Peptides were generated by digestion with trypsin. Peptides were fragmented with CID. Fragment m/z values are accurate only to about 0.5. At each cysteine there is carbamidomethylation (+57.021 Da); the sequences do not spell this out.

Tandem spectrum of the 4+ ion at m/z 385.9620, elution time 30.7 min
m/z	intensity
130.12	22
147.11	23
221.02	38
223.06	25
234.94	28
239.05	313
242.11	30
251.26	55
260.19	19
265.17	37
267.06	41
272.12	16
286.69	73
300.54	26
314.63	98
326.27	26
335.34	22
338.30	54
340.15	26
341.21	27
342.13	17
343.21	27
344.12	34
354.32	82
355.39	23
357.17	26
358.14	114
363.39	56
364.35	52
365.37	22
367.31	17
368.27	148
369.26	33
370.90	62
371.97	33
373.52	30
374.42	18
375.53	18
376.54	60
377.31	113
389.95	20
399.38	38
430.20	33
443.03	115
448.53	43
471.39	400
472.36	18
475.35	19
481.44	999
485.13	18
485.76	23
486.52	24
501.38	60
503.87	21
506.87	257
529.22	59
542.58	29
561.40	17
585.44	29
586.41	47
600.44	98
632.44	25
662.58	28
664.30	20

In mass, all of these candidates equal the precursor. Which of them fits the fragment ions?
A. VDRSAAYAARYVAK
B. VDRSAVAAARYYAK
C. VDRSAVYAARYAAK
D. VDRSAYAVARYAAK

It is A, VDRSAAYAARYVAK. Matches (b and y ions) = 19 for A, 13 for B, 17 for C and 16 for D.

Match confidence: high
Matched peaks:
m/z 147.11: y1
m/z 471.39: y8^2
m/z 314.63: y8^3
m/z 506.87: y9^2
m/z 443.03: y12^3
m/z 481.44: y13^3
m/z 529.22: b5
m/z 600.44: b6
m/z 343.21: a3
m/z 354.32: y6^2 or b3-NH3